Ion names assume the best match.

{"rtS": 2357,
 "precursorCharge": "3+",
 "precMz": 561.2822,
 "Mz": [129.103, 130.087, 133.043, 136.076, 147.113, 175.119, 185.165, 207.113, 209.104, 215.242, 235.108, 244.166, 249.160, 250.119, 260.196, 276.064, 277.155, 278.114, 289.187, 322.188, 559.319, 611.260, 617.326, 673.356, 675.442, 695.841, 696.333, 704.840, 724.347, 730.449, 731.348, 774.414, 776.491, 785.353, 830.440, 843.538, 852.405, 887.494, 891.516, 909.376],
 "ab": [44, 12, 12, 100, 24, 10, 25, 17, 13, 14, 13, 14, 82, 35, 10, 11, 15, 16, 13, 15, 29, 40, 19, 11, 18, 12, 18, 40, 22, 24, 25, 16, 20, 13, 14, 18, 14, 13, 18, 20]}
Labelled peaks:
ion	m/z
y1-H2O+	129.103
y1-NH3+	130.087
immonium C(cam)	133.043
y1+	147.113
b2+	209.104
y3+	289.187
b3+	322.188
b5+	611.260
y7+	617.326
b6+	724.347
y9+	830.440
b7+	852.405
Rank 1: AHIC(cam)EIQVNGGDVAAK, probability 99%
Modifications: carbamidomethylation on C4; Formula: C70H116N22O24S; Monoisotopic mass: 1680.8254 Da; Mass error: -0.3 ppm; Bond coverage: 8 of 15; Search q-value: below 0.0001; Protein match: Ribosomal protein L3 (Esi_0110_0046, D7FHR5); Protein positions: 209-224; Protein's organism: Ectocarpus siliculosus; Observed mass: 1680.825 Da

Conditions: Taxonomy: Ectocarpus siliculosus. The sample: strain: Ec32; material: histones from isolated nuclei; extract: acid-extracted histones, SDS-PAGE gel band, protease digest. Peptides were generated by digestion with trypsin. Instrument: Q Exactive HF-X; fragmentation: HCD.